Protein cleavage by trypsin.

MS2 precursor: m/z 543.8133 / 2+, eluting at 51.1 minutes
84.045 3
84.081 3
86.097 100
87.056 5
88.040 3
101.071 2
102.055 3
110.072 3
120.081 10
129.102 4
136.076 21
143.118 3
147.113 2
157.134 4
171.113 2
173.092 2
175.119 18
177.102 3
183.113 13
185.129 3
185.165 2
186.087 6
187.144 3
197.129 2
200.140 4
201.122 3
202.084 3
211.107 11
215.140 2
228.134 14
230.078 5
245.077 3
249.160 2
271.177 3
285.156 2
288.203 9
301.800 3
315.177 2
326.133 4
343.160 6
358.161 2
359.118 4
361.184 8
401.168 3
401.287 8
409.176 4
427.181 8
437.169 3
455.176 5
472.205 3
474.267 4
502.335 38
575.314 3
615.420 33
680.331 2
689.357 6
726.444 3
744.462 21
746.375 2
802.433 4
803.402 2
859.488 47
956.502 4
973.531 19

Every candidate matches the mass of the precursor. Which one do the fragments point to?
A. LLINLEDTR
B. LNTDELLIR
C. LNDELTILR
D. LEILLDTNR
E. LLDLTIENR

Best fit: C

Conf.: very strong
Explained peaks: y1 at 175.119 | y2 at 288.203 | y3 at 401.287 | y4 at 502.335 | y5 at 615.420 | y6 at 744.462 | y7 at 859.488 | y8 at 973.531 | b2 at 228.134 | b3 at 343.160 | b4 at 472.205 | y2-NH3 at 271.177 | y6-H2O at 726.444 | y8-NH3 at 956.502 | b2-NH3 at 211.107 | b3-NH3 at 326.133 | b4-NH3 at 455.176 | a2 at 200.140 | internal LT-CO at 187.144 | internal LT-H2O at 197.129 | internal ND-CO at 202.084 | internal LT at 215.140 | internal ND at 230.078 | internal DE at 245.077 | internal DEL at 358.161 | internal NDE at 359.118 | imm. E-H2O at 84.045 | imm. L/I at 86.097 | imm. N at 87.056 | imm. D at 88.040 | imm. E at 102.055